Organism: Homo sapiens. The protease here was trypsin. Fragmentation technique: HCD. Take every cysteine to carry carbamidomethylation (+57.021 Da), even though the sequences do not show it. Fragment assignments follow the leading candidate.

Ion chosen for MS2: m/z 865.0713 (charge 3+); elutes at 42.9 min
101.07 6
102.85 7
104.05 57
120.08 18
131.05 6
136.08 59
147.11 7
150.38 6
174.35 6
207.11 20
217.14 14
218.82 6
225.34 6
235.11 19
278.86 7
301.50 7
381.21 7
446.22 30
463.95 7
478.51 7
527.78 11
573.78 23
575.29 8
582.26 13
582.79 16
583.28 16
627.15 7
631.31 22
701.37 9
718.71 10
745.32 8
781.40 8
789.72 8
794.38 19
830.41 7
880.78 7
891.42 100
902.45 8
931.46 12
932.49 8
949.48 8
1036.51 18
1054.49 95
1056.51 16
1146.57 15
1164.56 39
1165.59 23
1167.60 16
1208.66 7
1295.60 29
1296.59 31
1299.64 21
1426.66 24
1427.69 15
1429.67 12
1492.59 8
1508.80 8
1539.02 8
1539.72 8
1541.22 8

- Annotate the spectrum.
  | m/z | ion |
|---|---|
| 101.07 | imm. Q |
| 104.05 | imm. M |
| 136.08 | imm. Y |
| 147.11 | y1 |
| 207.11 | a2 |
| 235.11 | b2 |
| 381.21 | y3 |
| 446.22 | y7^2+ |
| 573.78 | b10-H2O^2+ |
| 575.29 | y9-H2O^2+ |
| 582.26 | internal PYSYA |
| 582.79 | b10^2+ |
| 631.31 | y5 |
| 745.32 | internal PYSYAY |
| 794.38 | y6 |
| 891.42 | y7 |
| 931.46 | b8-H2O |
| 949.48 | b8 |
| 1036.51 | b9 |
| 1054.49 | y8 |
| 1146.57 | b10-H2O |
| 1164.56 | b10 |
| 1295.60 | b11 |
| 1426.66 | b12 |
| 1429.67 | y11 |
| 1539.72 | b13 |

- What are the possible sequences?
  AYLTIHSYSQMMIYPYSYAYK
Certainty: high

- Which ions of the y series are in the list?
  y1, y3, y5, y6, y7, y8 and y11.